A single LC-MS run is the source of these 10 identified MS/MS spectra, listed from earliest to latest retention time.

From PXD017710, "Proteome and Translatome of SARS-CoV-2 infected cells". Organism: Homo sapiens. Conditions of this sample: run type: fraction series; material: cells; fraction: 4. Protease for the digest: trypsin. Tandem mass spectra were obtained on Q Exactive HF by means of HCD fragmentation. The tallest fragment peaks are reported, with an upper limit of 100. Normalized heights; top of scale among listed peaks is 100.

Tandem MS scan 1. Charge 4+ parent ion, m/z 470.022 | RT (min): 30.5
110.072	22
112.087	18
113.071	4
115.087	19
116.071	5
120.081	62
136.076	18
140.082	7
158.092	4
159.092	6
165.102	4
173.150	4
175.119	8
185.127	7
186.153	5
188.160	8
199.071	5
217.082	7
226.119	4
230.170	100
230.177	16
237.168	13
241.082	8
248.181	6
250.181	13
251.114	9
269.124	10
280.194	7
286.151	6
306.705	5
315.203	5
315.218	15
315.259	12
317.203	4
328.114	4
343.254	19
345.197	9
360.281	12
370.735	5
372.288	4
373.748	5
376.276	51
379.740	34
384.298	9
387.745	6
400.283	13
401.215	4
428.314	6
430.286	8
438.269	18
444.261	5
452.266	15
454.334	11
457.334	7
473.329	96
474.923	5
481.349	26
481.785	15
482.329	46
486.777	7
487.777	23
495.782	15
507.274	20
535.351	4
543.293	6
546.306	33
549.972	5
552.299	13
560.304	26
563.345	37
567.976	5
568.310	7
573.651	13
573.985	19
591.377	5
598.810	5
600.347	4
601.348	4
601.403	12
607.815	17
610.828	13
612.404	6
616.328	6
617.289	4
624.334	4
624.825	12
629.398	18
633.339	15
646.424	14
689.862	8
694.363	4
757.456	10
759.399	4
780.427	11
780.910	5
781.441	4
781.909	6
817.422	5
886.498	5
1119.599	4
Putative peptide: [TMT6plex]-IRFQESEERPK[TMT6plex]
How sure: 99%
Cleavages seen: 10 of 10
Matched peaks:
whole tag 230.170
y2 473.329
imm F 120.081
y1 376.276
b2-NH3 482.329
y4++ 379.740
b7++ 560.304
b2-H2O 481.349
y6++ 487.777
b1 343.254
imm R-NH3 112.087
b3-NH3 629.398
y8-NH3++ 607.815
b6++ 495.782
b5++ 452.266
y3++ 315.218
b3 646.424
y2++ 237.168
y7++ 552.299
b2++ 250.181
b8++ 624.825
a1 315.259
b4-NH3 757.456
y9++ 689.862
b6-H2O++ 486.777
internal ES 217.082
y7-H2O++ 543.293
y8++ 616.328
y3-NH3 612.404
b4++ 387.745
internal ER 286.151
y4-H2O++ 370.735
b5-NH3 886.498
b3-NH3++ 315.203
y5++ 444.261
y3-NH3++ 306.705
internal ES-H2O 199.071
b9-NH3++ 694.363
y10-NH3++ 759.399
b7 1119.599

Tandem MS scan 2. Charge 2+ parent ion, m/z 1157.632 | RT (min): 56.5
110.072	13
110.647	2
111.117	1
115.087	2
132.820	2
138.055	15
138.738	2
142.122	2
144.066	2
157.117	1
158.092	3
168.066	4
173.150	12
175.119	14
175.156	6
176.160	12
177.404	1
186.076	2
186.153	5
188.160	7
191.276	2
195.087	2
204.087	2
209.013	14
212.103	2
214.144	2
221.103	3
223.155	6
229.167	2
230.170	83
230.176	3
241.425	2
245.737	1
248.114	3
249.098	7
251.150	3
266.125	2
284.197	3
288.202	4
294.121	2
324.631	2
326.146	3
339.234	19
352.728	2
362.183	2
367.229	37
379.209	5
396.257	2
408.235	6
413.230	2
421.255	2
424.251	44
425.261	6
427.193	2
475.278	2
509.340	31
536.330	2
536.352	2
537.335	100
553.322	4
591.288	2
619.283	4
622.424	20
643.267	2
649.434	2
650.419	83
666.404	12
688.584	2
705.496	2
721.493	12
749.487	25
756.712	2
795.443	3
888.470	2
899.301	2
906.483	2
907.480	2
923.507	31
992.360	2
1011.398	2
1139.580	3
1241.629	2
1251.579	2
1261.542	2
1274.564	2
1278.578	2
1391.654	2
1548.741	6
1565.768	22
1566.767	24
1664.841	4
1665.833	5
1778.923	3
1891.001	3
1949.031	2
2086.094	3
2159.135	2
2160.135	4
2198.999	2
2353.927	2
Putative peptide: [TMT6plex]-HGLLVPNNTTDQELQHIR
How sure: 99%
Cleavages seen: 13 of 17
Matched peaks:
b3 537.335
whole tag 230.170
b4 650.419
b2 424.251
b1 367.229
y7 923.507
a3 509.340
b5 749.487
y13 iso1 1566.767
y13 1565.768
a4 622.424
a1 339.234
y1 175.119
imm H 110.072
y5 666.404
a5 721.493
y13-NH3 1548.741
internal HI-CO 223.155
y3-NH3 408.235
y3 425.261
internal LQH 379.209
y14 iso1 1665.833
y2 288.202
y4 553.322
y14 1664.841
internal HI 251.150
y1-NH3 158.092
internal PNN 326.146
internal GLL 284.197
y9 1139.580
y6 795.443
y16 1891.001
internal PNNTTD 643.267
internal PN 212.103
y7-NH3 906.483
internal PNNT 427.193
a2 396.257
internal QH 266.125

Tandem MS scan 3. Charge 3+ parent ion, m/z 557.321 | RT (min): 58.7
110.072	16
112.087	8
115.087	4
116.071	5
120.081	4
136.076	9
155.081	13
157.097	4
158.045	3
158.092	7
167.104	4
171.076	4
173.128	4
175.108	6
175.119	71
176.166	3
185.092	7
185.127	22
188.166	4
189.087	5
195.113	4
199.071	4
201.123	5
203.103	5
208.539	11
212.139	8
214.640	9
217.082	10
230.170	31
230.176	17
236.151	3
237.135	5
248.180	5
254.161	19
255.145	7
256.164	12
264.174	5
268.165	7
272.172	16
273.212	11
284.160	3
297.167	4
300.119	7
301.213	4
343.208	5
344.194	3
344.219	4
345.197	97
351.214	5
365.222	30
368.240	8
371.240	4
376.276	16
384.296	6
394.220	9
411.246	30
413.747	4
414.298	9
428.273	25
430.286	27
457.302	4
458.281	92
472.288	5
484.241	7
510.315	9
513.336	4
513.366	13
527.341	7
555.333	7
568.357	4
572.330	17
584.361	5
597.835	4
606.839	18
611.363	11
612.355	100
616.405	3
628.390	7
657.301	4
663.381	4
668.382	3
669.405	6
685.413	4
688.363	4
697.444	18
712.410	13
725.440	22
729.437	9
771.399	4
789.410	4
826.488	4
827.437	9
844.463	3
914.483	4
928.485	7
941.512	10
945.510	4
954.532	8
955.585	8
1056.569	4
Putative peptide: [TMT6plex]-DIPGLTDTTVPRR
How sure: 99%
Cleavages seen: 11 of 12
Matched peaks:
b4 612.355
b1 345.197
b2 458.281
y1 175.119
whole tag 230.170
y6++ 365.222
y3-NH3 411.246
a2 430.286
y3 428.273
b5 725.440
internal PR 254.161
y11++ 606.839
a5 697.444
y6-NH3 712.410
internal PG 155.081
y5-NH3 611.363
internal TD 217.082
b7 941.512
y4-NH3 510.315
y3++ 214.640
y6 729.437
y7-NH3 827.437
imm R-NH3 112.087
internal IPG 268.165
internal PGLTD 484.241
internal TT-H2O 185.092
y1-NH3 158.092
y4 527.341
b3 555.333
y5 628.390
y8-NH3 928.485
internal TT-CO 175.108
y4++ 264.174
a4 584.361
internal TT 203.103
internal TD-CO 189.087
internal TV 201.123
internal TD-H2O 199.071
y12++ 663.381
internal TV-CO 173.128
y11-H2O++ 597.835
b6 826.488
y8 945.510
y7 844.463

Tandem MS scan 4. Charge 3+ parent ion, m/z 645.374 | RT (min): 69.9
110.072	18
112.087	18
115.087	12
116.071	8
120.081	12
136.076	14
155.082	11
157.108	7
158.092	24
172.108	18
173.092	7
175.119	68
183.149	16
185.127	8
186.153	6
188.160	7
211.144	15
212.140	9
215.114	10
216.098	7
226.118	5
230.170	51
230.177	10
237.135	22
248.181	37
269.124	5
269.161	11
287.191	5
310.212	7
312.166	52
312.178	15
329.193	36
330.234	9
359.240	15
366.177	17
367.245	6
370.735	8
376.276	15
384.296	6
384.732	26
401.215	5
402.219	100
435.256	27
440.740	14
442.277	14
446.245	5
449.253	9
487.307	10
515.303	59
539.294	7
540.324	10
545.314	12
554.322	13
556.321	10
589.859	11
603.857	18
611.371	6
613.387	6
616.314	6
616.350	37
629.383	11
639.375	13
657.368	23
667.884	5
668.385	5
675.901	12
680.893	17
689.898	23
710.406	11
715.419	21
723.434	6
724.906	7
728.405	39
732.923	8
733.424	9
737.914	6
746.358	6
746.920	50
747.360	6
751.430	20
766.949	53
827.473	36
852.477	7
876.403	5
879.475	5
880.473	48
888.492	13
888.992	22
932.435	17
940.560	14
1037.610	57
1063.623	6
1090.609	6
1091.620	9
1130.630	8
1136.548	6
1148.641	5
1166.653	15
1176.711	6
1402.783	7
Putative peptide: [TMT6plex]-GDLPREPLVATNLPGR
How sure: 99%
Cleavages seen: 13 of 15
Matched peaks:
b2 402.219
y1 175.119
b3 515.303
y10 1037.610
y14++ 766.949
y3-NH3 312.166
whole tag 230.170
b12++ 746.920
b6-NH3 880.473
y7 728.405
y8 827.473
y3 329.193
b5++ 384.732
y1-NH3 158.092
b11++ 689.898
y6 657.368
b5-NH3 751.430
imm R-NH3 112.087
b9++ 603.857
b11-H2O++ 680.893
internal LP-CO 183.149
y11 1166.653
internal LP 211.144
b6-NH3++ 440.740
y4 442.277
y9 940.560
b10++ 639.375
b8++ 554.322
b8-H2O++ 545.314
internal PG 155.082
y13++ 710.406
a3 487.307
y2-NH3 215.114
y5 556.321
b6++ 449.253
internal PLV 310.212
y13-NH3 1402.783
y5-NH3 539.294
internal AT 173.092
internal TN 216.098
y1-H2O 157.108
b12-H2O++ 737.914
internal LPR 367.245
b8-NH3 1090.609
b1 287.191
y11-H2O 1148.641

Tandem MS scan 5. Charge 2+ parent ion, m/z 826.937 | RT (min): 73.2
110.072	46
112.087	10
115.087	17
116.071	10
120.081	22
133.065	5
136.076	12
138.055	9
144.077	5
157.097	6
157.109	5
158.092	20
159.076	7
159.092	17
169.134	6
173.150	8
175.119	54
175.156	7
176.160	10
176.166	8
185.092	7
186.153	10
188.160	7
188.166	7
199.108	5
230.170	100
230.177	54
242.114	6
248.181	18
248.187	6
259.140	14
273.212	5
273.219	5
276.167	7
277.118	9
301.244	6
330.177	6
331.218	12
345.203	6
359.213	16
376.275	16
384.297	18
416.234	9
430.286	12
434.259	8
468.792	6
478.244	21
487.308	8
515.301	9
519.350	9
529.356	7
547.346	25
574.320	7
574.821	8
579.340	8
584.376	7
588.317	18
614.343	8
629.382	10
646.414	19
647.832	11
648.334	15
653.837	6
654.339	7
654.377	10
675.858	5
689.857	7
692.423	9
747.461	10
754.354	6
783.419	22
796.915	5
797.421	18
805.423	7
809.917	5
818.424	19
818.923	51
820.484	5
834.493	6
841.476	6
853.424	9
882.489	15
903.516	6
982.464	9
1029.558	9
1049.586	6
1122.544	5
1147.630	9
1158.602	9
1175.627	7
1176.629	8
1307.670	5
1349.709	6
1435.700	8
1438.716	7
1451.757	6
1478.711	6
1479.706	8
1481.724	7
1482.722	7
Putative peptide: [TMT6plex]-EGVREVFEMATR
How sure: 99%
Cleavages seen: 10 of 11
Matched peaks:
whole tag 230.170
y1 175.119
imm F 120.081
b5-NH3 783.419
y4 478.244
y1-NH3 158.092
precursor-NH3++ 818.424
b8++ 588.317
b1 359.213
b6-NH3 882.489
y11++ iso1 648.334
y2-NH3 259.140
a1 331.218
y11++ 647.832
b4-NH3 654.377
imm R-NH3 112.087
a8 1147.630
b2 416.234
b8-NH3 1158.602
y8 982.464
y7 853.424
b3 515.301
b7-NH3 1029.558
b8 iso1 1176.629
a3 487.308
b8 1175.627
y2 276.167
b9++ iso1 654.339
y3-NH3 330.177
b9++ 653.837
y6 754.354
y1-H2O 157.109

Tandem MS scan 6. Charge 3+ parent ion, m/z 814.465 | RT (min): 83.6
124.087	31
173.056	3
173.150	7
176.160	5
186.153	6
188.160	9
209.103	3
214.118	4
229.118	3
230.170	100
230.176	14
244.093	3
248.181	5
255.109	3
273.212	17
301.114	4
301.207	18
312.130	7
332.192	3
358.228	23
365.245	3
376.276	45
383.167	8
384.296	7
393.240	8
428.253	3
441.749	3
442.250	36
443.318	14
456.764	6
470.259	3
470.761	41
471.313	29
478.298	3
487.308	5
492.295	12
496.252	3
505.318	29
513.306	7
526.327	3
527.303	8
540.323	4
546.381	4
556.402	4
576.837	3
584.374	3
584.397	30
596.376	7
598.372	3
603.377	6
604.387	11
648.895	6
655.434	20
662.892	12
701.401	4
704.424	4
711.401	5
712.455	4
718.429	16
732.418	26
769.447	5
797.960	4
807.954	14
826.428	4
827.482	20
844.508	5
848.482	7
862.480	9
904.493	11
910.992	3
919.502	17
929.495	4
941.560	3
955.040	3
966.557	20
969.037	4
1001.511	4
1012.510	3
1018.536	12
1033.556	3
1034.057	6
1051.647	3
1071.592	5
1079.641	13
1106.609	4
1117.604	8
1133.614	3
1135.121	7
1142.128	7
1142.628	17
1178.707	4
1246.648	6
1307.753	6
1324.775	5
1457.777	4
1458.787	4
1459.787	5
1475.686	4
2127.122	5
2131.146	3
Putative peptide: [TMT6plex]-AGLLAGDRLVEVNGENVEK[TMT6plex]
How sure: 99%
Cleavages seen: 17 of 18
Matched peaks:
whole tag 230.170
y1 376.276
b4 584.397
b3 471.313
y2 505.318
b2 358.228
b7 827.482
b8-NH3 966.557
b5 655.434
b1 301.207
b16++ 919.502
a1 273.212
y4 718.429
a3 443.318
y12++ 807.954
b9-NH3 1079.641
b11++ 662.892
b8++ 492.295
y7 1018.536
y6 904.493
y3 604.387
b15++ 862.480
y8 1117.604
b11-NH3 1307.753
y9 1246.648
b18++ iso1 1034.057
y2-H2O 487.308
b11 1324.775
y11 iso1 1459.787
b13++ 769.447
b10-NH3 1178.707
b6 712.455
b9-NH3++ 540.323
y7-NH3 1001.511
y11 1458.787
b17++ 969.037
internal NGE 301.114
y15++ 929.495
y4-NH3 701.401
b14++ 797.960
a4 556.402
internal VN 214.118
internal EN 244.093
b10++ 598.372
b18++ 1033.556
b16-NH3++ 910.992
internal VE 229.118
internal GD 173.056

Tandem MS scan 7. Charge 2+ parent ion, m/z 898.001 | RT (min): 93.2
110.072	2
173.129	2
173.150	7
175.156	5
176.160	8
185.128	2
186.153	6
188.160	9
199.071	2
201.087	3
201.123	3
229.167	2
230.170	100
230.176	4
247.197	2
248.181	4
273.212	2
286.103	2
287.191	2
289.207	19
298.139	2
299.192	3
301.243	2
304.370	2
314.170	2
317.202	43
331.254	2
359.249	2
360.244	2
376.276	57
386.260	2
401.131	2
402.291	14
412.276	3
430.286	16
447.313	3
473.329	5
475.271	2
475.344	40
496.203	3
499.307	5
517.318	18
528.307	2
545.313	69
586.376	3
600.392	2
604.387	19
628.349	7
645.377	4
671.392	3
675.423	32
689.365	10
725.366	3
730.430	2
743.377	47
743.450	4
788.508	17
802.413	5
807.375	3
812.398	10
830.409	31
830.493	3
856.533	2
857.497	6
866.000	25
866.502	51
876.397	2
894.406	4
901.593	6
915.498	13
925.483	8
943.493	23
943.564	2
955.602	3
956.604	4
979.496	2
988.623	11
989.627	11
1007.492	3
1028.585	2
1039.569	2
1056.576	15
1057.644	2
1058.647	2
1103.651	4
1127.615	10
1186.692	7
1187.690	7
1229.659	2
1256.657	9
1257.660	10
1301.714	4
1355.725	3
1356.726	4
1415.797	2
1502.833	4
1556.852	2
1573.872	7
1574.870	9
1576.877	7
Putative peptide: [TMT6plex]-SLDM[Oxidation]DSIIAEVK[TMT6plex]
How sure: 99%
Cleavages seen: 11 of 11
Matched peaks:
whole tag 230.170
b3 545.313
y1 376.276
precursor-CH4SO++ iso1 866.502
b5-CH4SO 743.377
b1 317.202
y2 475.344
y4 675.423
b6-CH4SO 830.409
precursor-CH4SO++ 866.000
b7-CH4SO 943.493
y3 604.387
a1 289.207
a3 517.318
y5 788.508
b2 430.286
b8-CH4SO 1056.576
a2 402.291
y7 iso1 989.627
y7 988.623
b10-CH4SO iso1 1257.660
b9-CH4SO 1127.615
b10-CH4SO 1256.657
y9-CH4SO iso1 1187.690
b4-CH4SO 628.349
y9-CH4SO 1186.692
y6 901.593
b6 894.406
y8 1103.651
y10-CH4SO 1301.714
b11-CH4SO iso1 1356.726
y3-H2O 586.376
b5 807.375
b11-CH4SO 1355.725
b7 1007.492
b2-H2O 412.276
b6-H2O 876.397
internal IAE 314.170
y1-NH3 359.249
a7 979.496

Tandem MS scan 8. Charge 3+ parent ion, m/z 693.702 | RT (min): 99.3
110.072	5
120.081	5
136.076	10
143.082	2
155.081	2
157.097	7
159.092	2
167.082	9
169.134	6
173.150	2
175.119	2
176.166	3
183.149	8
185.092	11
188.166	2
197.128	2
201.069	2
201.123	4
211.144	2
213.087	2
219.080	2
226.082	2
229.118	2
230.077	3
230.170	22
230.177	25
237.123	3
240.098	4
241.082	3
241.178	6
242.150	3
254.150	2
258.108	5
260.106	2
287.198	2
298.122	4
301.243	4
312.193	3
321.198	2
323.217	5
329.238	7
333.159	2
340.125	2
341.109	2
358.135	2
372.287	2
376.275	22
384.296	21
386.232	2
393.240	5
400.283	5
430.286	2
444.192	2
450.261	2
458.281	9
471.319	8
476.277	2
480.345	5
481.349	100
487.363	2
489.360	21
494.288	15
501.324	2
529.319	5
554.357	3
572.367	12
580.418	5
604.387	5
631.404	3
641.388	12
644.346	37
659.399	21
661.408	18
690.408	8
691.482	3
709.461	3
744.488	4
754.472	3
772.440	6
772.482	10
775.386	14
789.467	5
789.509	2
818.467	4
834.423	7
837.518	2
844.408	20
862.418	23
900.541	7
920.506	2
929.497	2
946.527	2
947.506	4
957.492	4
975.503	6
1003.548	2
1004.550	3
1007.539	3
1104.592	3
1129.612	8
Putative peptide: [TMT6plex]-VEADMSLPSMQGDLK[TMT6plex]
How sure: 99%
Cleavages seen: 14 of 14
Matched peaks:
b4 644.346
b6 862.418
y1 376.275
whole tag 230.170
y2 489.360
b6-H2O 844.408
y4 661.408
b5 775.386
b2 458.281
a6 834.423
b1 329.238
y5-NH3 772.440
b7 975.503
y5 789.467
b3 529.319
y3 604.387
a1 301.243
b7-H2O 957.492
a7 947.506
y8 1104.592
y7 1007.539
y6 920.506
a2 430.286
y5-H2O++ 386.232
a3 501.324
internal PSMQ 444.192

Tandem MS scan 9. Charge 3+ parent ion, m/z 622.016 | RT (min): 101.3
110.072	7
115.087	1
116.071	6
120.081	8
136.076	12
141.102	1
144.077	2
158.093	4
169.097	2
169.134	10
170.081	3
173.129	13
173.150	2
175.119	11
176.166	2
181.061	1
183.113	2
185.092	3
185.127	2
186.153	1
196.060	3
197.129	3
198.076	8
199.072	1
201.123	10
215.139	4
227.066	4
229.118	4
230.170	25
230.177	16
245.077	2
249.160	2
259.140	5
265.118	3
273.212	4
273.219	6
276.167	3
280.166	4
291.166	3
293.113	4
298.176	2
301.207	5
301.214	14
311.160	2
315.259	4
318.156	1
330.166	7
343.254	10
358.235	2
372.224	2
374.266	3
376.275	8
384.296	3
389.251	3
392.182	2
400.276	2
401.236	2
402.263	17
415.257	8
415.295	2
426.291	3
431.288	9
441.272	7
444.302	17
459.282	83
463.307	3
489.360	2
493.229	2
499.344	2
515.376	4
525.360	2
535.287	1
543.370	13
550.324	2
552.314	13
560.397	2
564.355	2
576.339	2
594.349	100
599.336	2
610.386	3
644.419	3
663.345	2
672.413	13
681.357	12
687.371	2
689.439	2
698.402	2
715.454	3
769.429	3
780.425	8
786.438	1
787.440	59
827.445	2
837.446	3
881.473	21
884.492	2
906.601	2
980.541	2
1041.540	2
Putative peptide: [TMT6plex]-LTVEDPVTVEYITR
How sure: 99%
Cleavages seen: 13 of 13
Matched peaks:
b5 787.440
whole tag 230.170
y7 881.473
b2 444.302
b3 543.370
y4 552.314
b4 672.413
y5 681.357
imm Y 136.076
y1 175.119
b1 343.254
y6 780.425
internal TVE 330.166
y2-NH3 259.140
internal PVT-H2O 280.166
a1 315.259
a3 515.376
y1-NH3 158.093
b5-H2O 769.429
y2 276.167
y3 389.251
a4 644.419
b2-H2O 426.291
b3-H2O 525.360
y8 980.541
internal TVEY 493.229
internal PVT 298.176
y5-H2O 663.345
b6 884.492
internal VEY 392.182
y3-NH3 372.224
y4-NH3 535.287

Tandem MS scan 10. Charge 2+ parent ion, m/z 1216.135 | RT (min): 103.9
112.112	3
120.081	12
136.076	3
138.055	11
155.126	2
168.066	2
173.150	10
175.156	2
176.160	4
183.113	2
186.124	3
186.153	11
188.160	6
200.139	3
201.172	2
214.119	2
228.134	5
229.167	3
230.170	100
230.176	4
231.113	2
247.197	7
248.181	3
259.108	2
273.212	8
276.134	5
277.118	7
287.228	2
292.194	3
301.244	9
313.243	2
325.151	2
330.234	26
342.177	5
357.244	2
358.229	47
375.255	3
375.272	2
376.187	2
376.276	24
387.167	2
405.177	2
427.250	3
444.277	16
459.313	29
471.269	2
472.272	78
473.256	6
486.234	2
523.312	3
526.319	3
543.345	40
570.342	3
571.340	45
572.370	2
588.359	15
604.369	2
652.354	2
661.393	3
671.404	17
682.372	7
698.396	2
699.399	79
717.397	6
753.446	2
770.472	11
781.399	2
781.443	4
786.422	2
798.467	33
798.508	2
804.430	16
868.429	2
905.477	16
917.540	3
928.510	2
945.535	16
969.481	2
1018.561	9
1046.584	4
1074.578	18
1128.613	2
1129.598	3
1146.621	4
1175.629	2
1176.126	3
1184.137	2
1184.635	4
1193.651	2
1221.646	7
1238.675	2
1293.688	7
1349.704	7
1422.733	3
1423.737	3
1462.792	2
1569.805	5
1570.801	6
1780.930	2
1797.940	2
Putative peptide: [TMT6plex]-QNVQVFEFQLTSEEM[Oxidation]K[TMT6plex]
How sure: 99%
Cleavages seen: 15 of 15
Matched peaks:
whole tag 230.170
b4 699.399
b2 472.272
b1 358.229
b3 571.340
a3 543.345
b5 798.467
y2-CH4SO 459.313
a1 330.234
y1 376.276
b7 1074.578
a4 671.404
y6-CH4SO 905.477
b6 945.535
y5-CH4SO 804.430
a2 444.277
y3-CH4SO 588.359
imm F 120.081
a5 770.472
y7-CH4SO 1018.561
y9-CH4SO 1293.688
internal FE 277.118
b9 1349.704
b8 1221.646
b4-NH3 682.372
y4-CH4SO 717.397
y11-CH4SO iso1 1570.801
internal FQ 276.134
internal NVQ 342.177
internal VQ 228.134
y11-CH4SO 1569.805
a7 1046.584
b5-NH3 781.443
precursor-CH4SO++ iso1 1184.635
y8-CH4SO 1146.621
y2 523.312
y10-CH4SO iso1 1423.737
internal NV-CO 186.124
a6 917.540
internal VQ-CO 200.139
y10-CH4SO 1422.733
y3 652.354
precursor-CH4SO++ 1184.137
a8 1193.651
b10 1462.792
internal EFQ 405.177
internal NV 214.119
internal EFQ-H2O 387.167
y5 868.429
b6-NH3 928.510
y4 781.399
y6 969.481
internal FE-H2O 259.108
internal VFE 376.187